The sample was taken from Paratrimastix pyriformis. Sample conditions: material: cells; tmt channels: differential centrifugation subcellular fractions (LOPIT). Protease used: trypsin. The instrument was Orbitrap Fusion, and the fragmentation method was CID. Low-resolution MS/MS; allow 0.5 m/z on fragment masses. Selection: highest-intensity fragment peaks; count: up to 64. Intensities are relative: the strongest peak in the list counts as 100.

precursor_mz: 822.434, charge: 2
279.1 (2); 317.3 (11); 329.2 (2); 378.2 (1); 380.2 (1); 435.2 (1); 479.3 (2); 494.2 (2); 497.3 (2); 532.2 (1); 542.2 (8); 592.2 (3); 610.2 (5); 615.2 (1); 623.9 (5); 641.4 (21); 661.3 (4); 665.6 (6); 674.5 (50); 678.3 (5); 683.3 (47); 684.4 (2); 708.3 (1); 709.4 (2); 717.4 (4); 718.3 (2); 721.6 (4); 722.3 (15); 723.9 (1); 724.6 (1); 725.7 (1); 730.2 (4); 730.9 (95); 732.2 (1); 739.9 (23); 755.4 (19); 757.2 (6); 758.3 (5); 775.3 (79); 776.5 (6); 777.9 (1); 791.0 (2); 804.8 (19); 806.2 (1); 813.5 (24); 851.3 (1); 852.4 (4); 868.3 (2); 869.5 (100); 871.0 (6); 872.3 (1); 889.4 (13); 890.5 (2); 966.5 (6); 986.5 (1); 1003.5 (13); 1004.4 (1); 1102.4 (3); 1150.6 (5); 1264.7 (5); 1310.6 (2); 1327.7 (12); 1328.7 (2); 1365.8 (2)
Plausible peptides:
- [+229.1629]-SPQVNNPPSNTLF - very strong
Formula: C70[13C]4H115N18[15N]O23
Calculated mass: 1642.8518 Da
Explained intensity: 51%
Protein match: Nucleolin S homeolog (PAPYR_8034, A0ABQ8UBH7)
Taxon: Paratrimastix pyriformis
Precursor neutral mass: 1642.853 Da
Order not shown by the fragments: P2-Q3, P8-S9, L12-F13
Assigned peaks: 869.5 [b6]; 775.3 [y7]; 813.5 [parent-H2O++]; 641.4 [b4]; 755.4 [b5]; 1003.5 [y9]; 889.4 [y8]; 1327.7 [y12]; 317.3 [b1]; 542.2 [b3]; 776.5 [y7 M+1]; 966.5 [b7]; 1150.6 [b9]; 1264.7 [b10]; 678.3 [y6]; 852.4 [b6-NH3]; 661.3 [y6-NH3]; 1102.4 [y10]; 1365.8 [b11]; 1310.6 [y12-NH3]; 890.5 [y8 M+1]; 279.1 [y2]; 1328.7 [y12 M+1]; 494.2 [y4]; 1004.4 [y9 M+1]; 380.2 [y3]